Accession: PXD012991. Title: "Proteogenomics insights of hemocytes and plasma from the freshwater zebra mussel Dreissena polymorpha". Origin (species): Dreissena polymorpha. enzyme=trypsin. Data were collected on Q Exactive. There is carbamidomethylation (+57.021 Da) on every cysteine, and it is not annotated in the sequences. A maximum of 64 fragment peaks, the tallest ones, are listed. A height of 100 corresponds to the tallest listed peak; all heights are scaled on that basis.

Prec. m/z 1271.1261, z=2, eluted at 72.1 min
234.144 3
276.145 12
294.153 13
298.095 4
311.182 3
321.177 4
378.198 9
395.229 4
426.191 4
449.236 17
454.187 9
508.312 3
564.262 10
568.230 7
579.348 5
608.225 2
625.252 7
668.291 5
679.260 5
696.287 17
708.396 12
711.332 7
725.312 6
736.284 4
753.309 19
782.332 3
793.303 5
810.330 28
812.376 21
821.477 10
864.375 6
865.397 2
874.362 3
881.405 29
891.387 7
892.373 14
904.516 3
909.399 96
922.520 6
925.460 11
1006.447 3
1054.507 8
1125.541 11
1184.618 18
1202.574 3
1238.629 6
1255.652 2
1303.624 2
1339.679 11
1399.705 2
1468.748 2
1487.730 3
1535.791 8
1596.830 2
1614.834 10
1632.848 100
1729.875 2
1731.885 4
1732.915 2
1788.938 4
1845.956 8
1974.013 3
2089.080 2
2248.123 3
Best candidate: GVHCNGAGGVPPVTLAEITFDAGSSK (prob. 0.99)
PTMs: only the fixed ones
Calculated mass: 2540.2329 Da
Precursor error: +1.9 ppm
Matched intensity: 87%
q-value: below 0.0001
Species: Dreissena polymorpha
Neutral mass: 2540.238 Da
Residues the ladder does not order: G1-H3, P12-V13, S25-K26
Assignments:
  234.14 y2
  321.18 y3
  378.20 y4
  449.24 y5
  564.26 y6
  711.33 y7
  812.38 y8
  925.46 y9
  1054.51 y10
  1125.54 y11
  1238.63 y12
  1339.68 y13
  1535.79 y15
  1632.85 y16
  1788.94 y18
  1845.96 y19
  1974.01 y21
  294.15 b3
  454.19 b4
  568.23 b5
  625.25 b6
  696.29 b7
  753.31 b8
  810.33 b9
  909.40 b10
  1006.45 b11
  1202.57 b13
  1303.62 b14
  1487.73 b16
  1729.88 b18
  1614.83 y16-H2O
  276.15 b3-H2O
  608.23 b6-NH3
  679.26 b7-NH3
  736.28 b8-NH3
  793.30 b9-NH3
  891.39 b10-H2O
  892.37 b10-NH3
  426.19 a4
  668.29 a7
  725.31 a8
  782.33 a9
  881.41 a10
  298.10 int. HC
  395.23 int. PPVT
  508.31 int. PPVTL
  579.35 int. PPVTLA